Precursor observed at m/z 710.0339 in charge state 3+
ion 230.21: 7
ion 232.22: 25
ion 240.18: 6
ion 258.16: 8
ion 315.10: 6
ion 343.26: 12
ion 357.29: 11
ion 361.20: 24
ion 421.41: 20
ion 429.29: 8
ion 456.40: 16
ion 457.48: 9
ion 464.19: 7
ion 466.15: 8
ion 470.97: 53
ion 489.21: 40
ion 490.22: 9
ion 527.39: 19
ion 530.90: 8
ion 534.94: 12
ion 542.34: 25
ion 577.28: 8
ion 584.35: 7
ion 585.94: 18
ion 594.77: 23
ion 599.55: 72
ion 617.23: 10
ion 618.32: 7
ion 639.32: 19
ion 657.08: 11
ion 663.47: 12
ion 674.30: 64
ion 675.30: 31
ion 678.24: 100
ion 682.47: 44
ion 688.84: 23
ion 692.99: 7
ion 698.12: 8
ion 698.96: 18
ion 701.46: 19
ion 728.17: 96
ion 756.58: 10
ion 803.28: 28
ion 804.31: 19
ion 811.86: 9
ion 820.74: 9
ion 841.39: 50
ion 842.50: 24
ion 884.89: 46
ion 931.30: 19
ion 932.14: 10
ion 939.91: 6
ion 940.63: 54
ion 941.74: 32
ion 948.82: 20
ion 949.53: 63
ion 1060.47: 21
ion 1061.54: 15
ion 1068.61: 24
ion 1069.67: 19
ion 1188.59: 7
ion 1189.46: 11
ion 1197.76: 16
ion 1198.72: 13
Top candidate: [TMT6plex]-LLAGEQVQEQEGQQEGR
Reliability: confident, 99%
Molecular formula: C85[13C]4H147N26[15N]O33
Monoisotopic mass: 2127.0759 Da
Precursor mass error: +1.9 ppm
Explained intensity: 66%
Bonds covered: 14 of 16
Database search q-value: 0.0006
Observed mass: 2127.080 Da
Residues whose order the peaks leave open: E5-Q6, G16-R17
Assignments:
mz,ion
728.17,b11++
599.55,b9++
674.30,y6+
940.63,b7+
470.97,b7++
841.39,b6+
489.21,y4+
941.74,b7+ M+1
675.30,y6+ M+1
803.28,y7+
232.22,y2+
842.50,b6+ M+1
1068.61,b8+
361.20,y3+
594.77,y10++
1060.47,y9+
421.41,b6++
527.39,b3+
1069.67,b8+ M+1
804.31,y7+ M+1
931.30,y8+
585.94,y10-H2O++
456.40,b2+
1197.76,b9+
1061.54,y9+ M+1
1198.72,b9+ M+1
663.47,b10++
343.26,b1+
534.94,b8++
617.23,y5+
932.14,y8+ M+1
756.58,b12++
490.22,y4+ M+1
820.74,b13++
530.90,y9++
466.15,y8++
584.35,b4+
1188.59,y10+
315.10,a1+
939.91,b15-H2O++

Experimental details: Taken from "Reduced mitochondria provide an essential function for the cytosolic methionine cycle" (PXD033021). Origin (species): Paratrimastix pyriformis. Cleavage enzyme: trypsin. For these measurements the instrument was Orbitrap Fusion and fragmentation was done by CID. The fragment scans are low resolution (about ±0.5 m/z).